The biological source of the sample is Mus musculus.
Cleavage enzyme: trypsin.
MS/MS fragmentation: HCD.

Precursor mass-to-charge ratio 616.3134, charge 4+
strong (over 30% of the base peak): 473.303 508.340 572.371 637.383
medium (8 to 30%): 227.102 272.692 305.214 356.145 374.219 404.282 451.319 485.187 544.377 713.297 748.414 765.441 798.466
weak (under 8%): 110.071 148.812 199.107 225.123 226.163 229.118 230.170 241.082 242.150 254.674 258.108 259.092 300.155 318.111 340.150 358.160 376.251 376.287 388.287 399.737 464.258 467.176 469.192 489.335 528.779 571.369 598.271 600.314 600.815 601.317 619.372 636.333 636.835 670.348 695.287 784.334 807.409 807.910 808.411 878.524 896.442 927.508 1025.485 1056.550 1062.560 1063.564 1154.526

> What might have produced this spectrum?
(+304.21)-VS(+79.97)VPEEELDAMLQEGK(+304.21)
Est. probability: 99%
Other contenders: nothing close

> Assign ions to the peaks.
- internal PE-CO, 199.107
- y1++, 226.163
- internal PE, 227.102
- internal LD, 229.118
- internal EE-H2O, 241.082
- internal LQ, 242.150
- y2++, 254.674
- internal QE, 258.108
- internal EE, 259.092
- internal LDA, 300.155
- intact tag, 305.214
- internal DAM, 318.111
- internal ELD-H2O, 340.150
- internal PEE, 356.145
- internal ELD, 358.160
- y4-H2O++, 374.219
- a1, 376.287
- b1, 404.282
- y1, 451.319
- b2-H3PO4, 473.303
- internal PEEE, 485.187
- y2, 508.340
- b3-H3PO4, 572.371
- internal PEEEL, 598.271
- y3-H2O, 619.372
- y3, 637.383
- b3, 670.348
- internal PEEELD, 713.297
- y4-NH3, 748.414
- y4, 765.441
- b5-H3PO4, 798.466
- y5, 878.524
- b5, 896.442
- b6-H3PO4, 927.508
- b6, 1025.485
- b7-H3PO4, 1056.550
- b7, 1154.526